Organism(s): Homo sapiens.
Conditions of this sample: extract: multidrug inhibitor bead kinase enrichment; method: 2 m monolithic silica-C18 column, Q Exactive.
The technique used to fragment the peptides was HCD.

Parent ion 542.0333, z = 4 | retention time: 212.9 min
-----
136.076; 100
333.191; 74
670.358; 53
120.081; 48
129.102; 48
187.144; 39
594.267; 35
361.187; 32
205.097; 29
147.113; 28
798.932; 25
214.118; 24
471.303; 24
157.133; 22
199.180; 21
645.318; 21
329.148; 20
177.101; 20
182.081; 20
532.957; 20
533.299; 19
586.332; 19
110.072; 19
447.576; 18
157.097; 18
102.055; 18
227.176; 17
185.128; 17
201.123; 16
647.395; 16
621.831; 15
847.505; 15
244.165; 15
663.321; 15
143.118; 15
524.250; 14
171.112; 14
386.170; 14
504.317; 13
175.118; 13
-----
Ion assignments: 102.06 Imm-E; 110.07 Imm-H; 129.10 y(1)-H2O; 147.11 y(1); 187.14 a(2); 244.17 y(2); 471.30 y(4); 586.33 y(5); 594.27 y(11)++; 847.51 b(8)-H2O
Suggested sequence: TIHIVTVTINGDDAEN[+0.9840]ARPK [moderate] or TIHIVTVTIN[+0.9840]GDDAENARPK [very weak]
Organism: Homo sapiens
Observed mass: 2164.104 Da